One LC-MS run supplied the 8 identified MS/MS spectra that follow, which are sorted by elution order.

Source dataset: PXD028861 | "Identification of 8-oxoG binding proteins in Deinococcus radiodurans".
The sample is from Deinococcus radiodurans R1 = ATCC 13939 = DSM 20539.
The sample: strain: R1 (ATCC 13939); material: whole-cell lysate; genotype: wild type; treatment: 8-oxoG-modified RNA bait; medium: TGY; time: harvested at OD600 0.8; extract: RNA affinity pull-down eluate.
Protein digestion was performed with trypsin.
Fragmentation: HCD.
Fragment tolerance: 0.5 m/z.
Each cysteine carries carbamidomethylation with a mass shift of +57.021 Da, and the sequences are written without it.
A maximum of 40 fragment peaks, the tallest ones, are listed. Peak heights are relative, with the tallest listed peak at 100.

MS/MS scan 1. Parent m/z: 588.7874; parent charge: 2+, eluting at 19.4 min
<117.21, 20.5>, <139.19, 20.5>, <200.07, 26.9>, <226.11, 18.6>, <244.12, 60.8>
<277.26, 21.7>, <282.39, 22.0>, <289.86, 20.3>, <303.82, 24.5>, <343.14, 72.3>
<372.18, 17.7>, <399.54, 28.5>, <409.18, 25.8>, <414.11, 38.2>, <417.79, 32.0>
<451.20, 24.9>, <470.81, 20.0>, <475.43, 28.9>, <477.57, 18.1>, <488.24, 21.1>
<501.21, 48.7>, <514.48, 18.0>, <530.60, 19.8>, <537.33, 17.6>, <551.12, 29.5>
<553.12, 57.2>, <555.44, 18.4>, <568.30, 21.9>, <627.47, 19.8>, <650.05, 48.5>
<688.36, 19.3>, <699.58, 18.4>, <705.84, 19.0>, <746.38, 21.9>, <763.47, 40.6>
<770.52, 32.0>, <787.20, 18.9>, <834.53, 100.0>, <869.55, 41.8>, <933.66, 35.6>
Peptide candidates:
- NEVAGAM(ox)AQAAK	very likely
Elemental formula: C47H81N15O18S; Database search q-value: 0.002; Observed mass: 1175.560 Da
Explained peaks:
- y2-H2O, 200.07
- b2-H2O, 226.11
- b2, 244.12
- b3, 343.14
- b4, 414.11
- y9²⁺, 417.79
- y5, 488.24
- y8-NH3, 746.38
- y8, 763.47
- y9, 834.53
- y10, 933.66

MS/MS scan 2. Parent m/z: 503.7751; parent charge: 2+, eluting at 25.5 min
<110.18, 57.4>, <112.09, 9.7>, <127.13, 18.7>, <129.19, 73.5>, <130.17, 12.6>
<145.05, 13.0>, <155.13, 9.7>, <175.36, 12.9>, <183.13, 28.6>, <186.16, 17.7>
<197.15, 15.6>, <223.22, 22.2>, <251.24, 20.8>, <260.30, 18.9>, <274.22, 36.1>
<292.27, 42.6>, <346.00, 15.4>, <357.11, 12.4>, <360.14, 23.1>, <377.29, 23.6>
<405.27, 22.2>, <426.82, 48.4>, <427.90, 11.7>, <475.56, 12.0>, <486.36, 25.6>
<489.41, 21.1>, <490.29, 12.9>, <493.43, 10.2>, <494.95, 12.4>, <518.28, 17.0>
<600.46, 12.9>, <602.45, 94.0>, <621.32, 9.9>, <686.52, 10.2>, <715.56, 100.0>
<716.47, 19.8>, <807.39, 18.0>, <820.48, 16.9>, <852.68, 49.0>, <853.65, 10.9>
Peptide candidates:
- GPHLIENAR	near certain
Elemental formula: C43H71N15O13; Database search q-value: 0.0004; Observed mass: 1005.536 Da
Explained peaks:
- imm. H, 110.18
- a2, 127.13
- b2, 155.13
- y1, 175.36
- b3-H2O, 274.22
- b3, 292.27
- y3, 360.14
- b4, 405.27
- y7²⁺, 426.82
- y8²⁺, 475.56
- y4, 489.41
- parent-H2O²⁺, 494.95
- b5, 518.28
- y5, 602.45
- y6, 715.56
- y6 isotope, 716.47
- y7, 852.68
- y7 isotope, 853.65

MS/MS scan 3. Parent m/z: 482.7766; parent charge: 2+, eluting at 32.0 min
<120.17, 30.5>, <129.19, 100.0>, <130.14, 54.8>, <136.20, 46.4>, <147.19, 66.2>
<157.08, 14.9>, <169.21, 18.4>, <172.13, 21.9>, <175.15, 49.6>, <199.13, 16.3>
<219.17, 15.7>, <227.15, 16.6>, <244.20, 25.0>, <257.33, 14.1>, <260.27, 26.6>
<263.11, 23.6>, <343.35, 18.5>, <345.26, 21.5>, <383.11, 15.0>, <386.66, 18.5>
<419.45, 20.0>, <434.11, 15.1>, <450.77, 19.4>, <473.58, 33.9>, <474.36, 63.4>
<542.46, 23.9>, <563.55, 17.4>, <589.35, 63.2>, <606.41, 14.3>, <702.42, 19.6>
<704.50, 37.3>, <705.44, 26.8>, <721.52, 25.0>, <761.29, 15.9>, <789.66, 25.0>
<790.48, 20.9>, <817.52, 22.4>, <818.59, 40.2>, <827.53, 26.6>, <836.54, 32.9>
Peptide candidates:
- KDVQAYLK	near certain
Elemental formula: C44H73N11O13; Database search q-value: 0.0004; Observed mass: 963.539 Da
Explained peaks:
- y1-H2O, 129.19
- imm. Y, 136.20
- y1, 147.19
- b2-NH3, 227.15
- b2, 244.20
- y2, 260.27
- b3, 343.35
- parent-H2O²⁺, 473.58
- b5, 542.46
- y6-NH3, 704.50
- b6, 705.44
- y6, 721.52
- b7, 818.59
- y7, 836.54

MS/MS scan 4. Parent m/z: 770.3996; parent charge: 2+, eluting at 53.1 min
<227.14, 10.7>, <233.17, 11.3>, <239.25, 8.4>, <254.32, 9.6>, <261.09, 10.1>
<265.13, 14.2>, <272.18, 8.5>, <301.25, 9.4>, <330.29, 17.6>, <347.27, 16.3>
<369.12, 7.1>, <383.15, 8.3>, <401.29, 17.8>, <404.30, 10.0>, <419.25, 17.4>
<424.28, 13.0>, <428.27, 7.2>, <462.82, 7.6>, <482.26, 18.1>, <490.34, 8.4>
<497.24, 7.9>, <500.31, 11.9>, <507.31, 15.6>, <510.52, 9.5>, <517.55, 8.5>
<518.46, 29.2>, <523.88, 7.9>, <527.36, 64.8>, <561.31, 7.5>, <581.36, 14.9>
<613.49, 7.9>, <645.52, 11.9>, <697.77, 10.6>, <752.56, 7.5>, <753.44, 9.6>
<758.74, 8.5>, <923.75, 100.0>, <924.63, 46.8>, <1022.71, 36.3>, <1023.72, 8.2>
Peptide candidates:
- STTEVVPEAVPEGPK	very likely
Elemental formula: C67H110N16O25; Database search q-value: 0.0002; Observed mass: 1538.785 Da
Explained peaks:
- b3-H2O, 272.18
- y3, 301.25
- b4-H2O, 401.29
- b4, 419.25
- a5, 490.34
- b5-H2O, 500.31
- b5, 518.46
- y5, 527.36
- y11²⁺, 561.31
- y9, 923.75
- y9 isotope, 924.63
- y10, 1022.71
- y10 isotope, 1023.72

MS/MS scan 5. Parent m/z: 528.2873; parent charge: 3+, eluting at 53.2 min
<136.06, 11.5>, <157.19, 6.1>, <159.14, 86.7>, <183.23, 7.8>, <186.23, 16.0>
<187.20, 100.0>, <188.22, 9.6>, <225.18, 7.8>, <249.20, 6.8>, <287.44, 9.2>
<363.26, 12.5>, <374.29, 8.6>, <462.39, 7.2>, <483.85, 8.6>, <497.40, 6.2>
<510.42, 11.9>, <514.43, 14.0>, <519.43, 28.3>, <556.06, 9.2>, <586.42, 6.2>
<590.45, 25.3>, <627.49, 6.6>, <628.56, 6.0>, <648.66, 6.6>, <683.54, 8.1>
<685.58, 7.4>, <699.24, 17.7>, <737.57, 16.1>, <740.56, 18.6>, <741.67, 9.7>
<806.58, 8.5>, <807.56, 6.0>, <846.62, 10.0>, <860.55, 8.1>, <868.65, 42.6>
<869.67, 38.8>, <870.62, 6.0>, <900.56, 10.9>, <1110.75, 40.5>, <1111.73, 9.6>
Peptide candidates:
- SVTGKPIYFAGVSEK	near certain
Elemental formula: C73H115N17O22; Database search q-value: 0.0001; Observed mass: 1581.840 Da
Explained peaks:
- imm. Y, 136.06
- a2, 159.14
- b2, 187.20
- y3, 363.26
- y4, 462.39
- b9²⁺, 497.40
- y5, 519.43
- y10²⁺, 556.06
- y6, 590.45
- y12²⁺, 648.66
- b7, 683.54
- y13²⁺, 699.24
- y7, 737.57
- b8, 846.62
- y8, 900.56
- y10, 1110.75
- y10 isotope, 1111.73

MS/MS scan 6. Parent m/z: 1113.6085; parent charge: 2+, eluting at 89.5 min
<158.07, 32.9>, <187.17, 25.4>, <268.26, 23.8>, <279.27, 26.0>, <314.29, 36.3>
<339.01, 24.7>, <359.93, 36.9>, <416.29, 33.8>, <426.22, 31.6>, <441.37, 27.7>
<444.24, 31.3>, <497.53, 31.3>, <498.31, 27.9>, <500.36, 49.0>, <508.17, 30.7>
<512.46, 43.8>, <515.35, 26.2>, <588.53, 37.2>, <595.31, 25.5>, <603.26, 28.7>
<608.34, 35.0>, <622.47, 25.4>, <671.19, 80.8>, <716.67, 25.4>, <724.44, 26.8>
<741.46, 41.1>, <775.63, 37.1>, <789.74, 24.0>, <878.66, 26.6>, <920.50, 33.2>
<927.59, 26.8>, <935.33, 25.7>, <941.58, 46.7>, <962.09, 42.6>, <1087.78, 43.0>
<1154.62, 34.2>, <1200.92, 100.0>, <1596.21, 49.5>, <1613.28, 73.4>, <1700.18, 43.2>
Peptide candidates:
- VSEQAVGQQVLGSLNAGQTVIK	very likely
Elemental formula: C95H164N28O33; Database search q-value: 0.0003; Observed mass: 2225.202 Da
Explained peaks:
- b2, 187.17
- a4, 416.29
- b4-H2O, 426.22
- b4, 444.24
- b5-H2O, 497.53
- b5, 515.35
- y5, 588.53
- b7, 671.19
- y7, 716.67
- b9, 927.59
- y11, 1087.78
- y12, 1200.92
- y16, 1613.28

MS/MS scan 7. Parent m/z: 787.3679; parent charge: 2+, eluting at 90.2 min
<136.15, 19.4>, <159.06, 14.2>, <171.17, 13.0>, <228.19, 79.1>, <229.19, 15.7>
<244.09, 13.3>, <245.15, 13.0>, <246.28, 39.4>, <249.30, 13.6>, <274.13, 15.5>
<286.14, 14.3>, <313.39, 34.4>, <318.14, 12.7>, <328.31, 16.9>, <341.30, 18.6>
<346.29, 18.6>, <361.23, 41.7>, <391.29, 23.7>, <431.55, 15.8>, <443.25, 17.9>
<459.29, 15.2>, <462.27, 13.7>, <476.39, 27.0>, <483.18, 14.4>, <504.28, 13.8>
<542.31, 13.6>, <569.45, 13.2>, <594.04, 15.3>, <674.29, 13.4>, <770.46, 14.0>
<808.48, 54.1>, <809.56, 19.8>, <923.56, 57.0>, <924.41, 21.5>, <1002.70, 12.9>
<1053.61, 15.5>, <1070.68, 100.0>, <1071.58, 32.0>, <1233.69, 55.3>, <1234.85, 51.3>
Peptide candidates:
- GGILYFDGQFDDAR	near certain
Elemental formula: C71H100N18O23; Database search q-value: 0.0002; Observed mass: 1572.721 Da
Explained peaks:
- imm. Y, 136.15
- b3, 228.19
- y2, 246.28
- a4, 313.39
- b4, 341.30
- y3, 361.23
- y4-NH3, 459.29
- y8²⁺, 462.27
- y4 or a5, 476.39
- b5, 504.28
- y11²⁺, 674.29
- y7, 808.48
- y7 isotope, 809.56
- y8, 923.56
- y8 isotope, 924.41
- y9-NH3, 1053.61
- y9, 1070.68
- y9 isotope, 1071.58
- y10, 1233.69
- y10 isotope, 1234.85

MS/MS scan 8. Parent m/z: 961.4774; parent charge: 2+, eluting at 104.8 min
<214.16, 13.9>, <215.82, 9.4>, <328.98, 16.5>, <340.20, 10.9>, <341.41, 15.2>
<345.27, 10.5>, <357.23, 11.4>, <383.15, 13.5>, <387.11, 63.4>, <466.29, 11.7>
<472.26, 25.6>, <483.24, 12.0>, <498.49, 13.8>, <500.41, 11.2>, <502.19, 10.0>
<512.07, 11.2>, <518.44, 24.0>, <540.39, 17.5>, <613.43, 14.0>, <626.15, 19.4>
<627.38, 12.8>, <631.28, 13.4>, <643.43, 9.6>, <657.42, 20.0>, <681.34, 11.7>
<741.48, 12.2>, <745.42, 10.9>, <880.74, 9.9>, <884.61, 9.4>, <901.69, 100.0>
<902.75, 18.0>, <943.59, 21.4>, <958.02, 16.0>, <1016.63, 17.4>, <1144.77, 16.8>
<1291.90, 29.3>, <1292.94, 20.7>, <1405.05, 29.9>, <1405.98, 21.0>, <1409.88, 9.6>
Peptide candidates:
- EM(ox)QIIFQDPFASLNPR	very likely
Elemental formula: C86H132N22O26S; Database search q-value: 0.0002; Observed mass: 1920.940 Da
Explained peaks:
- b3-H2O, 387.11
- b4-H2O, 500.41
- b4, 518.44
- b5-H2O, 613.43
- b5, 631.28
- y6, 657.42
- y8-NH3, 884.61
- y8, 901.69
- y8 isotope, 902.75
- y9, 1016.63
- y10, 1144.77
- y11, 1291.90
- y11 isotope, 1292.94
- y12, 1405.05
- y12 isotope, 1405.98